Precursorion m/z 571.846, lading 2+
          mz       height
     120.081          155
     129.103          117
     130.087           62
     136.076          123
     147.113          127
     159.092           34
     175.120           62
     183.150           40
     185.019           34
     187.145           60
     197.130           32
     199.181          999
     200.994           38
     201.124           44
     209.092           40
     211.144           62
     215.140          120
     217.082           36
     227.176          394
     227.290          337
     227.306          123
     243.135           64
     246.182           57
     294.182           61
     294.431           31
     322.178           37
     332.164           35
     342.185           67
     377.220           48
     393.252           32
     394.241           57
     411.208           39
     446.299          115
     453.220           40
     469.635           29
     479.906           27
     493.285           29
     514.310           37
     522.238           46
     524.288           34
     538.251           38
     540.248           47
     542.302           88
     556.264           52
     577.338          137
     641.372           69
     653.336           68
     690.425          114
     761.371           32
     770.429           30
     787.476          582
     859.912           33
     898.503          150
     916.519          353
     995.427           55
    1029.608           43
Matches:
#1 LIEPLMSLVK (confidence 99%)
Chemical formula: C53H95N11O14S | Calculated monoisotopic mass: 1141.6781 Da | Backbone bonds with an ion: 8 of 9 | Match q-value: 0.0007
Peak labels:
- y1-18, 129.10
- y1-17, 130.09
- y1, 147.11
- int PL-28, 183.15
- a2, 199.18
- int SL, 201.12
- int PL, 211.14
- int IE-28, 215.14
- b2, 227.18
- int IE, 243.14
- y2, 246.18
- int LMS, 332.16
- int PLM, 342.19
- y7^2, 394.24
- y4, 446.30
- int PLMSL, 542.30
- y5, 577.34
- int PLMSLV, 641.37
- y6, 690.43
- y7, 787.48
- y8-18, 898.50
- y8, 916.52
- y9, 1029.61

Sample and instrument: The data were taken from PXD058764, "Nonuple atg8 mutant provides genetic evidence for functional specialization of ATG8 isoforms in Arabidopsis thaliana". Taxon: Arabidopsis thaliana. Sample details: strain: Col-0; material: seedlings, 7-day-old; extract: streptavidin pull-down of biotinylated proteins, on-bead trypsin digest. Enzymatic digestion was performed using trypsin. For these measurements the instrument was Orbitrap Exploris 480 and fragmentation was done by HCD.